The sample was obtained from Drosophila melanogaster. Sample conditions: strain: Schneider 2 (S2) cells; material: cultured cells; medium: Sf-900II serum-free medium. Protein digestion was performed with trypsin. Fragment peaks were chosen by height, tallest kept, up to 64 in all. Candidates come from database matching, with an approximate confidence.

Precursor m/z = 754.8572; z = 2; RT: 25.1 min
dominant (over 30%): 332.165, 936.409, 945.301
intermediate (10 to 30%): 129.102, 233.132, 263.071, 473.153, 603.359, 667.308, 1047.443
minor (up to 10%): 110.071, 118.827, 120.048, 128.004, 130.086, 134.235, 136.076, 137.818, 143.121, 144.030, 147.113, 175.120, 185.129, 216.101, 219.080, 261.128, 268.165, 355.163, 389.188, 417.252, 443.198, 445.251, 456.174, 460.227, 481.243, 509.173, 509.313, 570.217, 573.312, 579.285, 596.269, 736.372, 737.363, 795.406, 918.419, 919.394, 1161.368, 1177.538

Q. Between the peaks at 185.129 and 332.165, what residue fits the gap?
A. The step is 147.036; methionine (M) with oxidation has residue mass 147.035 and matches it.

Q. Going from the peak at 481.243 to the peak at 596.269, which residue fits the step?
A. It works out to 115.026, which fits aspartate (D) (residue mass 115.027).

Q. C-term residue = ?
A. The residue is lysine (K).

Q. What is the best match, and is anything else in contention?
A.
  LAM[Oxidation]IQPGDADNYGK | 0.99

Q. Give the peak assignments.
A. {"129.102": "y(1)-H2O", "130.086": "y(1)-NH3", "136.076": "imm. Y", "147.113": "y(1)", "185.129": "b(2)", "219.080": "internal AM[Oxidation]", "233.132": "internal M[Oxidation]I-CO", "261.128": "internal M[Oxidation]I", "268.165": "b(3)-CH4SO", "332.165": "b(3)", "389.188": "internal M[Oxidation]IQ", "417.252": "a(4)", "445.251": "b(4)", "456.174": "internal PGDAD", "460.227": "internal AM[Oxidation]IQ", "481.243": "y(4)", "509.313": "b(5)-CH4SO", "570.217": "internal PGDADN", "573.312": "b(5)", "596.269": "y(5)", "667.308": "y(6)", "919.394": "y(9)-NH3", "936.409": "y(9)", "1047.443": "y(10)-NH3"}

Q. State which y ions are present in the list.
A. y1, y4, y5, y6 and y9.